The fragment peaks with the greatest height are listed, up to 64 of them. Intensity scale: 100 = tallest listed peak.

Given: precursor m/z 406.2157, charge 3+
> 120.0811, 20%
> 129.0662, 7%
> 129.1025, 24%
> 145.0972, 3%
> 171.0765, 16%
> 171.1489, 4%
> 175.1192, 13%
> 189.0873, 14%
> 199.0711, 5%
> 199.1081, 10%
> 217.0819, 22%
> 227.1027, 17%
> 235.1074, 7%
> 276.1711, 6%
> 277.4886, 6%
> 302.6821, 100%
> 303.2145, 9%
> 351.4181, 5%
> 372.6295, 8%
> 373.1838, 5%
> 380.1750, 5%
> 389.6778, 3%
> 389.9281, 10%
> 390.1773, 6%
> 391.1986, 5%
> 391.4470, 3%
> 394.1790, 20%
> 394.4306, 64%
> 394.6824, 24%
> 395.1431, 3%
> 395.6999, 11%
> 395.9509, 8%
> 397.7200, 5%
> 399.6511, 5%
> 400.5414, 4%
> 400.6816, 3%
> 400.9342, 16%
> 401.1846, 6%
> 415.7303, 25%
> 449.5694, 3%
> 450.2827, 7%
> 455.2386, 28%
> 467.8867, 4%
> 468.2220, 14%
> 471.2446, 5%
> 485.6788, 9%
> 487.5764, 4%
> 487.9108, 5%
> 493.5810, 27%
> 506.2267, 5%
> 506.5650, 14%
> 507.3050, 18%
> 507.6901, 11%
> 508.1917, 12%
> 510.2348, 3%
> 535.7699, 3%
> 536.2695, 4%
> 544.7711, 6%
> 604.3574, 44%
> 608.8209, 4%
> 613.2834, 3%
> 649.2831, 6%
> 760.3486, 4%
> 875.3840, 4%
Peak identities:
y1+ +R: 175.1192
y2+ +K: 303.2145
y3+ +F: 450.2827
y4+ +G: 507.3050
y5+ +P: 604.3574
y5++: 302.6821
y7++ +PE: 415.7303
y7+++: 277.4886
y9++ +EE: 544.7711
b5+: 613.2834
y8-H2O++: 471.2446
y9-H2O++: 535.7699
p-NH3+++: 400.5414
p++: 608.8209
imm F: 120.0811
y9-H2O++ M+1: 536.2695
Ranked matches:
1. KEEPEPGFKR - confident
Mods: none | Theoretical neutral mass: 1215.6248 Da | Precursor mass error: +0.4 ppm | Bond coverage: 7 of 9 | From protein: Glutamine--tRNA ligase (QARS1, P47897) | Protein positions: 620-629 | Measured neutral mass: 1215.625 Da | Order not shown by the fragments: P4-E5

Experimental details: Taxonomy: Homo sapiens. The data were collected using HCD fragmentation.